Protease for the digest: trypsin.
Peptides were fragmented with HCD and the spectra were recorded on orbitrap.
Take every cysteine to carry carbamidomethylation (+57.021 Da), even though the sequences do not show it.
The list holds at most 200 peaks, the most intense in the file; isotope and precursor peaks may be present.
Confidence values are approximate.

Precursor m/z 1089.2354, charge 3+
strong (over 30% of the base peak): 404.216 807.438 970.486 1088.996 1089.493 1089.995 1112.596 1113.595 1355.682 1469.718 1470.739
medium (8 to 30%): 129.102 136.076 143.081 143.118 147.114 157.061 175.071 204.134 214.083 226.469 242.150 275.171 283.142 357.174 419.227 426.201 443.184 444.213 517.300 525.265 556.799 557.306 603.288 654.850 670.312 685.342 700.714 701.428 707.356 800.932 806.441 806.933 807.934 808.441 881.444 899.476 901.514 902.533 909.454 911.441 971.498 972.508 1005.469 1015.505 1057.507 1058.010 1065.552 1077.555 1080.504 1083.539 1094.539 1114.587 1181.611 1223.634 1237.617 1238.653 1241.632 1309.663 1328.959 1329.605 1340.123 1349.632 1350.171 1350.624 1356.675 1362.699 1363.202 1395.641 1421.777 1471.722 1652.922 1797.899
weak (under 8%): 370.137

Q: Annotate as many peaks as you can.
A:
y1 +K	147.11
y2 +G	204.13
y3 +A	275.17
y4 +E	404.22
y5 +I	517.30
y7 +AL	701.43
y11	1112.60
y11++	556.80
y12 +E	1241.63
y13 +N	1355.68
y32+++	1065.55
b2 +AA	143.08
b3 +V	242.15
b4 +D	357.17
b5 +S	444.21
b8 +VAA	685.34
b10 +ER	970.49
b14++	654.85
b15 +I	1421.78
b19	1797.90
b19++	899.48
b22++ +LNE	1077.56
y1-H2O	129.10
y12-H2O	1223.63
b5-H2O	426.20
b6-H2O	525.27
b27-H2O++	1309.66
prec-NH3+++	1083.54
internal SS-H2O	157.06
internal SS	175.07
y11++ iso1	557.31
y11 iso1	1113.60
y13 iso1	1356.68

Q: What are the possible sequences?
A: AAVDSVAAERPGLAITTSSLNEPADQALIEAGK [almost certain, 99%]